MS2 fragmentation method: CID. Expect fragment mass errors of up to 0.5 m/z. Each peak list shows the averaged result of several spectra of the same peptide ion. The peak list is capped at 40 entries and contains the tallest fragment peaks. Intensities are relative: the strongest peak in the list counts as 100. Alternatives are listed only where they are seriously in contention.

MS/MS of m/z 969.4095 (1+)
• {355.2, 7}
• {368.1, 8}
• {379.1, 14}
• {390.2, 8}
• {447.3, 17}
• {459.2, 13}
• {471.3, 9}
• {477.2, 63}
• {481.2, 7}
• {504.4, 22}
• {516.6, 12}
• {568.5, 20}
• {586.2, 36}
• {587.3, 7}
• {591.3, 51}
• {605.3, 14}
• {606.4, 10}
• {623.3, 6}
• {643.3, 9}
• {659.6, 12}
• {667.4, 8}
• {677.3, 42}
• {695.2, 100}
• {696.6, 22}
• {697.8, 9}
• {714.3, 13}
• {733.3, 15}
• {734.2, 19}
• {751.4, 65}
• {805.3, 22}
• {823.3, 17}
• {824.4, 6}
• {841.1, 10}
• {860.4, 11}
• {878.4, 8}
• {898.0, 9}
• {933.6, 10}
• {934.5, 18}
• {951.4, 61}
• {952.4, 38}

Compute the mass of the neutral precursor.
Neutral mass: 968.402 Da; formula: (m/z − 1.00728) × 1.

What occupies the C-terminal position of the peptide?
Lysine, symbol K.

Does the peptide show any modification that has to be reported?
Yes, it carries carbamidomethylation on C3.

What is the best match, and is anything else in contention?
AFC(+57.02)SGGDQK, very high, 99%

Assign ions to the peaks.
y3+ +DQK (390.2); y4+ +G (447.3); y5+ +G (504.4); y6+ +S (591.3); y7+ +C(+57.02) (751.4); b3+ +AFC(+57.02) (379.1); b7+ (695.2); b8+ +Q (823.3); y7-H2O+ (733.3); b7-H2O+ (677.3); b8-H2O+ (805.3); p-H2O+ (951.4); b8+ isotope (824.4)

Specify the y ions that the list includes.
y3, y4, y5, y6 and y7.

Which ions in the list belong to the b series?
b3, b7 and b8.

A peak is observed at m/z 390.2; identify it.
m/z 390.2: y3+, the last 3 residues (DQK), charge 1+.